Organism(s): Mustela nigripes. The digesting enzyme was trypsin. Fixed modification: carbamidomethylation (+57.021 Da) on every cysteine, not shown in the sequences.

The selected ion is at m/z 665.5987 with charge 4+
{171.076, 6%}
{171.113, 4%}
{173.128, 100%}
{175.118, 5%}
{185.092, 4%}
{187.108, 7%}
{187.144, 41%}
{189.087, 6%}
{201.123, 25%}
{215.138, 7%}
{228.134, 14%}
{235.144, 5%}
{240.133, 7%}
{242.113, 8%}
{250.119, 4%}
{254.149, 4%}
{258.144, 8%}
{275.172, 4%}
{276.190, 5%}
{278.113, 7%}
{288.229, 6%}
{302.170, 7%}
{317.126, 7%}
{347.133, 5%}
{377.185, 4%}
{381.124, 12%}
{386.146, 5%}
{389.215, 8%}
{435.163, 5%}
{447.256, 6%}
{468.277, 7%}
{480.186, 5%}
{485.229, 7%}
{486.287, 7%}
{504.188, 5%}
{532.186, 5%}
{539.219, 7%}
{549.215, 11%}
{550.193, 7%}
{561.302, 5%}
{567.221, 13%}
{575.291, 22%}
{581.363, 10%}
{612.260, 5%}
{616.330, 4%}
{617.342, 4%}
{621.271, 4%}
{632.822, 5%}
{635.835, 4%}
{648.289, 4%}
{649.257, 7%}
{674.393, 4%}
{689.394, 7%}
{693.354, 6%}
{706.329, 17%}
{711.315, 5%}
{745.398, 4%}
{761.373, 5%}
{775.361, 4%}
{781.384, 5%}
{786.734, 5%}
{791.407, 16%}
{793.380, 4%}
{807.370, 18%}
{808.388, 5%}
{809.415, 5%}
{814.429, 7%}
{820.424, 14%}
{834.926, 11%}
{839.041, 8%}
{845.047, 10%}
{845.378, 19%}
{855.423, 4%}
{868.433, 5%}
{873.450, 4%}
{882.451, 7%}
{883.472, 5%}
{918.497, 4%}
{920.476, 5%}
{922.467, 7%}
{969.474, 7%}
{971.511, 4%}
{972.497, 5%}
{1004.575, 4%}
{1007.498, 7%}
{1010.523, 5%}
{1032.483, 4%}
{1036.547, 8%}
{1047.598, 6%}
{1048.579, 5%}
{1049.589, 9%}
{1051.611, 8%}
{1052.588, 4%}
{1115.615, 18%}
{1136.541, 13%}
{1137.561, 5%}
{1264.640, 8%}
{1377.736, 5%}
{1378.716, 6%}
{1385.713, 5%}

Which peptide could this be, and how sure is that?
SLTSAEKVSEHILKESLTMWNQK
Estimated confidence: high

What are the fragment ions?
y2 (275.17), y3 (389.22), y4 (575.29), y5 (706.33), y6 (807.37), y7 (920.48), y8 (1007.50), y9 (1136.54), y10 (1264.64), y10(2+) (632.82), y11 (1377.74), y13(2+) (814.43), y15(2+) (922.47), y20(3+) (786.73), y21(3+) (820.42), b2 (201.12), b3 (302.17), y2-NH3 (258.14), b13-NH3 (1378.72), b17-NH3(2+) (918.50), a2 (173.13)

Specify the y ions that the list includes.
y2, y3, y4, y5, y6, y7, y8, y9, y10, y11, y13, y15, y20 and y21.

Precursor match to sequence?
The theoretical m/z is 665.5995, which gives an error of -1.1 ppm.

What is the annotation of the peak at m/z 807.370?
The m/z 807.370 peak is y6, meaning the last 6 residues (TMWNQK), charge 1+.